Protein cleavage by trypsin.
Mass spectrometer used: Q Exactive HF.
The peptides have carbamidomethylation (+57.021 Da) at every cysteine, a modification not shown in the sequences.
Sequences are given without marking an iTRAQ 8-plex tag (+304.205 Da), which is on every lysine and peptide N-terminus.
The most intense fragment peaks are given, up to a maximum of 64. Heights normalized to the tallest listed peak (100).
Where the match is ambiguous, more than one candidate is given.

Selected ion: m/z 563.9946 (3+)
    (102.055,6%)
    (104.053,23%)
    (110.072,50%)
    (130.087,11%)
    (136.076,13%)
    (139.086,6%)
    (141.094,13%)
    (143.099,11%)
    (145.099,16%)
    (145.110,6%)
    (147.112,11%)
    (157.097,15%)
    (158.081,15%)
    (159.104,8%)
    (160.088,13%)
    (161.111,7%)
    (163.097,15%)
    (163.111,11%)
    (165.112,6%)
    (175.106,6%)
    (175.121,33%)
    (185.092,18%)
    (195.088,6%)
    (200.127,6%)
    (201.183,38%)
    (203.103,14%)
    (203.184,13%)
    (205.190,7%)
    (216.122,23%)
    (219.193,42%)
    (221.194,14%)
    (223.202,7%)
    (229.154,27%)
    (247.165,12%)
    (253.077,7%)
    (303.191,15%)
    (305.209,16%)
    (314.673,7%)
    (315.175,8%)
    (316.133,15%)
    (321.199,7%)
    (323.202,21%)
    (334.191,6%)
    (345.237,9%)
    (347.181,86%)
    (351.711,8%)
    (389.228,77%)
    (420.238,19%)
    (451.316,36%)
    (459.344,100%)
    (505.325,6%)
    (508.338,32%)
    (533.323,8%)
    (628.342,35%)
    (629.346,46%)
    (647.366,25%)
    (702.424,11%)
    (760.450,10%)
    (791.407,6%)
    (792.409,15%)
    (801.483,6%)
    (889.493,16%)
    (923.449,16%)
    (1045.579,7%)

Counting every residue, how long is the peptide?
It has 10 residues.

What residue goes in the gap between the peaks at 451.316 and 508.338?
The spacing comes out at 57.022. That corresponds to glycine (G), residue mass 57.021.

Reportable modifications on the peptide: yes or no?
None.

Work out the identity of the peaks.
y1 +K = 451.316 | y2 +G = 508.338 | y3²⁺ +H = 323.202 | y4 +G = 702.424 | y4²⁺ = 351.711 | y5 +V = 801.483 | b1 +D = 420.238 | b2 +I = 533.323 | b3 +N = 647.366 | b4 +L = 760.450 | b5 +E = 889.493 | b7 +VG = 1045.579 | b3-H2O = 629.346 | a2 = 505.325 | immonium E = 102.055 | immonium H = 110.072

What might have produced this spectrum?
DINLEVGHGK 99%

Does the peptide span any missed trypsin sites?
No site was missed.